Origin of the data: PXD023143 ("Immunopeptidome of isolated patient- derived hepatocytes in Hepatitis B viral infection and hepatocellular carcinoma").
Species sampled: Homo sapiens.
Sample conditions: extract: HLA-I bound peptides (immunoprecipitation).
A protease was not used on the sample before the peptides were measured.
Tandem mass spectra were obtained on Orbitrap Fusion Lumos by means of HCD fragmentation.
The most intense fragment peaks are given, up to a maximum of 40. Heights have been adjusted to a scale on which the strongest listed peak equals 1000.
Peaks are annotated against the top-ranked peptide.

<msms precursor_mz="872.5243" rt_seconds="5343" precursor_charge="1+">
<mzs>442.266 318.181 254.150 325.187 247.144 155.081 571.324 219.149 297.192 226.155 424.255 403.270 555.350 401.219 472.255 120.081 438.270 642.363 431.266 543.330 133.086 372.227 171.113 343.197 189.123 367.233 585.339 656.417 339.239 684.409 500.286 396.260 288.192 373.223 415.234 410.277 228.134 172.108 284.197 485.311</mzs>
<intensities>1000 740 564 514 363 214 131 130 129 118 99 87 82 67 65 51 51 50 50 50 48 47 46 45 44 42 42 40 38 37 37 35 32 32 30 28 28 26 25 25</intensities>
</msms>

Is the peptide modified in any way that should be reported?
No, nothing to report.

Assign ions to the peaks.
189.123 y2 +AV
288.192 y3 +V
442.266 y5 +PG
555.350 y6 +L
247.144 b2 +FV
318.181 b3 +A
431.266 b4 +L
585.339 b6 +PG
684.409 b7 +V
171.113 y2-H2O
219.149 a2
403.270 a4
656.417 a7
155.081 int PG
228.134 int GVA
254.150 int PGV
284.197 int VAL
325.187 int PGVA
367.233 int LPGV
120.081 imm. F

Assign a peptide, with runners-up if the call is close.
{"FVALPGVAV": 0.99}